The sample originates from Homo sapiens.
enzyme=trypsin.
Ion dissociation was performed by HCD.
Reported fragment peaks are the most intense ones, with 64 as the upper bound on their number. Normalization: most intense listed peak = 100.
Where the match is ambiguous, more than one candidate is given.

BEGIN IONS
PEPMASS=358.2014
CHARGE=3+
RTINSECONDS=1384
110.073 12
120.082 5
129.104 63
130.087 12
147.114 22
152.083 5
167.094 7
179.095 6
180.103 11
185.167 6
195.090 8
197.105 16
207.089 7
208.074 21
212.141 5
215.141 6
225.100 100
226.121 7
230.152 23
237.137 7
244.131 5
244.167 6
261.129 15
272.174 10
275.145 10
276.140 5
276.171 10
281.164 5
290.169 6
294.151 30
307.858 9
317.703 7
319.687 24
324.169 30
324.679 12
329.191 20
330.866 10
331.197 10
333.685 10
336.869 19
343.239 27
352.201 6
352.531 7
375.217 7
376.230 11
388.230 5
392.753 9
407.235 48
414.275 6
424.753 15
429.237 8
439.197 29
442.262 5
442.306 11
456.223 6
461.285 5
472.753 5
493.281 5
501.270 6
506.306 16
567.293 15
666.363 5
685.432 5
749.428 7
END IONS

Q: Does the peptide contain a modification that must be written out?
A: Yes, it carries oxidation on M8.

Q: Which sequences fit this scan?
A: SHVDKVIM(+15.99)K [99%]

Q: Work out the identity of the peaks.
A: 110.073 [immonium H]; 129.104 [y1-H2O]; 130.087 [y1-NH3]; 147.114 [y1]; 197.105 [a2]; 207.089 [b2-H2O]; 225.100 [b2]; 230.152 [y2-CH4SO]; 237.137 [internal-HV]; 244.131 [internal-DK]; 261.129 [internal-IM(+15.99)]; 275.145 [b5-H2O^2]; 276.140 [y2-H2O]; 294.151 [y2]; 317.703 [y5^2]; 324.169 [b3]; 324.679 [b6-H2O^2]; 329.191 [y8^3]; 333.685 [b6^2]; 336.869 [parent-CH4SO^3]; 343.239 [y3-CH4SO]; 352.201 [parent-H2O^3]; 375.217 [y6^2]; 392.753 [y7-CH4SO^2]; 407.235 [y3]; 424.753 [y7^2]; 439.197 [b4]; 442.306 [y4-CH4SO]; 461.285 [y8-CH4SO^2]; 493.281 [y8^2]; 506.306 [y4]; 567.293 [b5]; 666.363 [b6]; 685.432 [y6-CH4SO]; 749.428 [y6]